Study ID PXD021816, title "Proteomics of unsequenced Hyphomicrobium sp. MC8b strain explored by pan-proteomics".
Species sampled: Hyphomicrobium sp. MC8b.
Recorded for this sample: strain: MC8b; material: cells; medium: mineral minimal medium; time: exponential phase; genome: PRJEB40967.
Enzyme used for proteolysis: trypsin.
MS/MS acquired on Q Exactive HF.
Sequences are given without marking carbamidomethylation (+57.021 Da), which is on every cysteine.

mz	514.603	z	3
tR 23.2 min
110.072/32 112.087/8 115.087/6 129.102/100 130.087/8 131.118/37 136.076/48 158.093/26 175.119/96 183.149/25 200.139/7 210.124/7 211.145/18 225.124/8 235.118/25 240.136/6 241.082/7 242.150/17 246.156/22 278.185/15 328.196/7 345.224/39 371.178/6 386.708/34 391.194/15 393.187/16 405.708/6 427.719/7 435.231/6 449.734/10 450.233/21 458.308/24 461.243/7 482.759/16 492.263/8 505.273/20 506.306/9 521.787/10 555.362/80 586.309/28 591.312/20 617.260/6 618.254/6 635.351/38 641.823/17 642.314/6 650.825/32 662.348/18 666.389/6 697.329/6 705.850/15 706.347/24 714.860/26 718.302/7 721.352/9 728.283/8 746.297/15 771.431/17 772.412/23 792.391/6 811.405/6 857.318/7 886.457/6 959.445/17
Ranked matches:
- LQEERDSEPIVAR 99%
Modifications: none; Elemental formula: C64H108N20O24; Monoisotopic mass: 1540.7845 Da; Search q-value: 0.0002; From protein: DNA polymerase III subunit alpha (SAMN04488557_2046, A0A1I7NG78); Measured neutral mass: 1540.787 Da; Residues the ladder does not order: S7-E8
Marked peaks:
R-NH3 immonium: 112.09
y1-NH3: 158.09
y1: 175.12
internal-PI-CO: 183.15
internal-PI: 211.15
b2-NH3: 225.12
b2: 242.15
y2: 246.16
y5++: 278.19
y3-NH3: 328.20
y3: 345.22
y4: 458.31
y9++: 521.79
y5: 555.36
y10++: 586.31
y11-H2O++: 641.82
y11-NH3++: 642.31
y11++: 650.83
y6-H2O: 666.39
y12-H2O++: 705.85
y12-NH3++: 706.35
y12++: 714.86
y7: 771.43
y8: 886.46